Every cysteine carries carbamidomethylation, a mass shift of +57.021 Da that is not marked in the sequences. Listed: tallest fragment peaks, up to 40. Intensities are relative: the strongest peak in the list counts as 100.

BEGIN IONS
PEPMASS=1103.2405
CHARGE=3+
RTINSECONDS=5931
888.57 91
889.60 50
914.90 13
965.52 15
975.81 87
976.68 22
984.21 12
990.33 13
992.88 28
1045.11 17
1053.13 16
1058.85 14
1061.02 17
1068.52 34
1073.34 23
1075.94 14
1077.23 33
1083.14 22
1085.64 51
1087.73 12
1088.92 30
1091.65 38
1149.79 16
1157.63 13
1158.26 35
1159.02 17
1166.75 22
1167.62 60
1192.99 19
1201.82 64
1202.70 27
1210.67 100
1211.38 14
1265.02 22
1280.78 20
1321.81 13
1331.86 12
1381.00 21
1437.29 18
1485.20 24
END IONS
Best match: QAGVATKGPNEYIQEIEFENLSPGSVIIFR selected as M+1
Confidence: 55%
Precursor neutral mass: 3306.700 Da (M+1 peak)
Peak labels: 888.57 y8; 889.60 y8 isotope; 975.81 y9; 976.68 y9 isotope; 1053.13 b19++; 1088.92 y10; 1166.75 b21++; 1321.81 b25-H2O++; 1331.86 y12

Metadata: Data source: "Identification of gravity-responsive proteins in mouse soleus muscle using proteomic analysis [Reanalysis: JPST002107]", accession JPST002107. Source organism: Mus musculus. Proteolysis: trypsin. Note that the data were acquired on LTQ Orbitrap Elite with CID fragmentation. Fragments were measured at unit resolution, so match them within 0.5 m/z.